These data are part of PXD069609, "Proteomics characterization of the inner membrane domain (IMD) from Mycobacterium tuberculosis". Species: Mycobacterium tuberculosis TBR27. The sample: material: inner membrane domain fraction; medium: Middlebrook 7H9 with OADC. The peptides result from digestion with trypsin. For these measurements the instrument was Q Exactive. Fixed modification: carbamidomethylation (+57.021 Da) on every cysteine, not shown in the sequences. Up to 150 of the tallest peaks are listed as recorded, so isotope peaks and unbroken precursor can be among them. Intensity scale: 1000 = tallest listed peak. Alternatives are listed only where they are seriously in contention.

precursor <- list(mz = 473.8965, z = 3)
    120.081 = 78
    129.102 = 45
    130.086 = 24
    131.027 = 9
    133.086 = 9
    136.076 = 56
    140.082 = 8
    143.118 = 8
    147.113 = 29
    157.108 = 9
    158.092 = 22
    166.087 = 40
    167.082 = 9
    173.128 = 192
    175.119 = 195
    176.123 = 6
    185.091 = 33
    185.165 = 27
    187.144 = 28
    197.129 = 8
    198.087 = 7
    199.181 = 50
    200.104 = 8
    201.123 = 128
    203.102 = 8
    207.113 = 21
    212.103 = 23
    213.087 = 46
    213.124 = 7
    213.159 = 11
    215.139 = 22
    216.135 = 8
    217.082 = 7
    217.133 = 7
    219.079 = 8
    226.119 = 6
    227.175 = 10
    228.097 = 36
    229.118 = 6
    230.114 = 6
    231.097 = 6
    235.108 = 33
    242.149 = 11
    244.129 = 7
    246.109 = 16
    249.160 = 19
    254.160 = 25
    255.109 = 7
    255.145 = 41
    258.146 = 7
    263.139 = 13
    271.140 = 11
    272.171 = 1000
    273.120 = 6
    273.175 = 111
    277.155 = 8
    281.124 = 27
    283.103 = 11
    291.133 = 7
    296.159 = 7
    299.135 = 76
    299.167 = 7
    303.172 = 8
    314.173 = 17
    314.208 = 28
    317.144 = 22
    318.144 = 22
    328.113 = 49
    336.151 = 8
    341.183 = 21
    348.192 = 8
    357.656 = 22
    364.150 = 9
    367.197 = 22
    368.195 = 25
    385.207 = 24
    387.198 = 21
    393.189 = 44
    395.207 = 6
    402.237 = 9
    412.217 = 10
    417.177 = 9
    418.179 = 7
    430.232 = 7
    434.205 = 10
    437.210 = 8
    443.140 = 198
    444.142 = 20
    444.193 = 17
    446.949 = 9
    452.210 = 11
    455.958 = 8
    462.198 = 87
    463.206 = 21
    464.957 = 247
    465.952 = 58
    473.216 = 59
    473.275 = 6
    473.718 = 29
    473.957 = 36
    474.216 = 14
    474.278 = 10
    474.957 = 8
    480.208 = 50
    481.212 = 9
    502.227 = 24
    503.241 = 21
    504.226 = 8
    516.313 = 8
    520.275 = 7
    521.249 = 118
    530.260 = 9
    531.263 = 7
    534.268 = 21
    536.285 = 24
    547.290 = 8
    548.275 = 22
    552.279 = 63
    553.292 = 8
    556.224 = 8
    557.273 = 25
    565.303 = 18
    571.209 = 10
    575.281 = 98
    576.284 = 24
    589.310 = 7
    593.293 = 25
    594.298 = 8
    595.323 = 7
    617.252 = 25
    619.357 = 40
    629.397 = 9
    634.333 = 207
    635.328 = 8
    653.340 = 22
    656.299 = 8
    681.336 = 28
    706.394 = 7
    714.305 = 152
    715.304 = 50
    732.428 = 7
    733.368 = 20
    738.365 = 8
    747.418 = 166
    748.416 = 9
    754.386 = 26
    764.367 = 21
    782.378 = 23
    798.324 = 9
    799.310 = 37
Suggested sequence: SGTAYLLPDDDPR
Confidence in the match: 0.99
Share of listed intensity explained: 51%; Bond coverage: 10 of 12; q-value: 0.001; Neutral mass: 1418.668 Da; Order taken from the database: S1-T3
Fragment assignments:
136.076  immonium Y
157.108  y1-H2O
158.092  y1-NH3
175.119  y1
176.123  y1 13C
185.091  internal-PD-CO
199.181  internal-LL-CO
207.113  internal-AY-CO
212.103  internal-GTA-H2O
213.087  internal-PD
227.175  internal-LL
228.097  b3-H2O
230.114  internal-GTA
235.108  internal-AY
246.109  b3
249.160  internal-YL-CO
254.160  y2-H2O
255.145  y2-NH3
272.171  y2
273.175  y2 13C
277.155  internal-YL
299.135  b4-H2O
317.144  b4
318.144  internal-TAY-H2O
328.113  internal-PDD
336.151  internal-TAY
348.192  internal-AYL
357.656  y6++
387.198  y3
443.140  internal-PDDD
444.142  internal-PDDD 13C
452.210  a5
462.198  b5-H2O
463.206  b5-H2O 13C
480.208  b5
481.212  b5 13C
502.227  y4
565.303  a6
575.281  b6-H2O
576.284  b6-H2O 13C
593.293  b6
594.298  b6 13C
617.252  y5
714.305  y6
715.304  y6 13C